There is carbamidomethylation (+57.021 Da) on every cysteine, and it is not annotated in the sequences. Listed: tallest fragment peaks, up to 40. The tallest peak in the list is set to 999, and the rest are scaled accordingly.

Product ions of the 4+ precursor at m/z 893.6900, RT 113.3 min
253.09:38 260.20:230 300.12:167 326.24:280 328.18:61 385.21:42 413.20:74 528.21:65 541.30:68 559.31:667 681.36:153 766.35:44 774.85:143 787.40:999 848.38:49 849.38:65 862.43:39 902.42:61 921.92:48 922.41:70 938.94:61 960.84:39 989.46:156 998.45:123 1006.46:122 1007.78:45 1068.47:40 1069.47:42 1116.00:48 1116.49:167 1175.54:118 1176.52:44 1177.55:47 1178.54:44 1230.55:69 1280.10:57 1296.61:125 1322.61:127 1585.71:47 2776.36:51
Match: LLVLDPAQRIDSDDALNHDFFWSDPMPSDLK as its M+1 isotope, probable, 85%
Calculated monoisotopic mass: 3569.7137 Da | Cleavages seen: 9 of 30 | Source protein: Cyclin-dependent kinase 9 (CDK9, P50750) | Organism: Homo sapiens | Order not fixed by the main ion series: L1-V3, L4-D5, P6-F20, P25-M26, P27-D29, L30-K31
Fragment matches: 253.09 = int(HD); 260.20 = y(2); 300.12 = int(SDP); 326.24 = b(3); 328.18 = int(VLD); 413.20 = int(PSDL); 528.21 = int(PMPSD); 541.30 = y(5)-18; 559.31 = y(5); 787.40 = y(7); 902.42 = y(8); 989.46 = y(9); 1006.46 = y(26)^3; 1116.49 = y(19)-18^2; 1175.54 = y(10); 1322.61 = y(11)

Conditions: Organism(s): Homo sapiens. Sample details: material: cultured cells; fraction: HILIC fraction 10. Proteins were subjected to digestion with trypsin. The method of fragmentation was HCD.